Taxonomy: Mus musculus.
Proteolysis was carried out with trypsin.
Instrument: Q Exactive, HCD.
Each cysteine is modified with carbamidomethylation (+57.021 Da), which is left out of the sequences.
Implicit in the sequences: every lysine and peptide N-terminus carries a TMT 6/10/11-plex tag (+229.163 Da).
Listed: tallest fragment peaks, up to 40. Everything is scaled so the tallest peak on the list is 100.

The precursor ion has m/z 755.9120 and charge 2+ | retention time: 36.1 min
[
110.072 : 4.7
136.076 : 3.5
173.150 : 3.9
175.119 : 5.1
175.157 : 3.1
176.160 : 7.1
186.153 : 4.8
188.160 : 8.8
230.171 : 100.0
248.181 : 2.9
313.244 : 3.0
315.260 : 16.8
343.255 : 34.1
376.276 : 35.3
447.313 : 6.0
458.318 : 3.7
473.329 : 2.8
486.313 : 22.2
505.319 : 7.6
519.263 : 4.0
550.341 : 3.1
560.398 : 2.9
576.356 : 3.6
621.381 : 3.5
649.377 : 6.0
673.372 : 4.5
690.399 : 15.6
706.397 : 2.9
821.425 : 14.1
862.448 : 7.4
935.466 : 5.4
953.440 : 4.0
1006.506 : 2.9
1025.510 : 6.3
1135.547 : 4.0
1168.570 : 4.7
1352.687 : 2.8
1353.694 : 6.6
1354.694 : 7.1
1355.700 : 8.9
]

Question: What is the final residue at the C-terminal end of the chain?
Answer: Lysine, symbol K.

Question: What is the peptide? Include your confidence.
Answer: LE[Methyl]YGDNAEK
Confidence: strong, 90%

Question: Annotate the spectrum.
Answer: 376.276 [y1] | 505.319 [y2] | 576.356 [y3] | 690.399 [y4] | 862.448 [y6] | 1025.510 [y7] | 1168.570 [y8] | 343.255 [b1] | 486.313 [b2] | 649.377 [b3] | 706.397 [b4] | 821.425 [b5] | 935.466 [b6] | 1006.506 [b7] | 1135.547 [b8] | 673.372 [y4-NH3] | 315.260 [a1] | 458.318 [a2] | 621.381 [a3] | 136.076 [imm. Y] | 230.171 [tag ion]

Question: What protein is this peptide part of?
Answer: RNA transcription, translation and transport factor protein (RTRAF, Q9CQE8), residues 90 to 98.

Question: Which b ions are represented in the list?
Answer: b1, b2, b3, b4, b5, b6, b7 and b8.